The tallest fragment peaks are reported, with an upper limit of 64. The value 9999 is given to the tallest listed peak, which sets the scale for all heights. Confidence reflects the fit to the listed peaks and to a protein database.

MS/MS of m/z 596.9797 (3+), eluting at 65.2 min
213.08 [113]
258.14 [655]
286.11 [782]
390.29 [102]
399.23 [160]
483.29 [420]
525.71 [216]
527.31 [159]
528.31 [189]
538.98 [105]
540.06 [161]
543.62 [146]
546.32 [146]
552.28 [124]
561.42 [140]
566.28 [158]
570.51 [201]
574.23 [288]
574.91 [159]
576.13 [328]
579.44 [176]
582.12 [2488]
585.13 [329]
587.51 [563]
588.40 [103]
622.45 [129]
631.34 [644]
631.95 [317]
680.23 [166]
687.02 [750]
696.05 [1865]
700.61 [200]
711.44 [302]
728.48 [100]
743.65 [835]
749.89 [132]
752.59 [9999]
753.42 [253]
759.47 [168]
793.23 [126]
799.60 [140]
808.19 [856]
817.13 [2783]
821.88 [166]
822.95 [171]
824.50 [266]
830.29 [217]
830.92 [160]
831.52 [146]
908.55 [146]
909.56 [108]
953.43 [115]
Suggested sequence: (cam)-VELENGHEILAHVSGK - moderate, 80%; or none of these - very low, 20%
Neutral mass: 1787.917 Da
Labelled peaks: {"711.44": "y7", "824.50": "y8", "574.23": "y11++", "631.34": "y12++", "696.05": "y13++", "752.59": "y14++", "817.13": "y15++", "286.11": "b2", "483.29": "b8++", "687.02": "y13-H2O++", "743.65": "y14-H2O++", "808.19": "y15-H2O++", "587.51": "b10-H2O++", "258.14": "a2"}

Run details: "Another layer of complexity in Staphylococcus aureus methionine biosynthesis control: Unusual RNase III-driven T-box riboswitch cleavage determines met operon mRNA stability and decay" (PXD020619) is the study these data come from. Sample organism: Staphylococcus aureus subsp. aureus str. Newman. Recorded for this sample: strain: Newman; material: cells; medium: chemically defined medium without methionine; treatment: methionine addition after methionine deprivation; dose: 10 mM methionine; time: 240 min after methionine addition; method: Orbitrap Elite, label-free. The proteins had been digested by trypsin. Ions fragmented via CID. Low-resolution MS/MS; allow 0.5 m/z on fragment masses.